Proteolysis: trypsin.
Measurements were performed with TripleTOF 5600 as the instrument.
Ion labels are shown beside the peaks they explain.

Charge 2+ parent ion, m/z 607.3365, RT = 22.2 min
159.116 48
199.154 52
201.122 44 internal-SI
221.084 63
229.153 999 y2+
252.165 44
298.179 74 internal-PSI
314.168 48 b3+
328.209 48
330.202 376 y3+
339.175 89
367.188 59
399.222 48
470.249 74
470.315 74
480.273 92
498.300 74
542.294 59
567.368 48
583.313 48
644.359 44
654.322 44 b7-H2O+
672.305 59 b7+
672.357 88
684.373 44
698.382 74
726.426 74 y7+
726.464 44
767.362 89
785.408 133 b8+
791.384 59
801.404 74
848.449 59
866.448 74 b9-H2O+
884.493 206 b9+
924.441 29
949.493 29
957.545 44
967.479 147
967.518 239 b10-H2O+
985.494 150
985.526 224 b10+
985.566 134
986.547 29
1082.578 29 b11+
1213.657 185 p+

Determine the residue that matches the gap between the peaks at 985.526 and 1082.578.
A difference of 97.052 is observed; it matches proline (P), residue mass 97.053.

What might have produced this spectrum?
LAESSPSIVTPL (prob. 99%)

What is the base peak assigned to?
The identity of the m/z 229.153 peak is y2+: the last 2 residues (PL), charge 1+.

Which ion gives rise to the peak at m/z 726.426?
It is y7+ at m/z 726.426: the last 7 residues (PSIVTPL), charge 1+.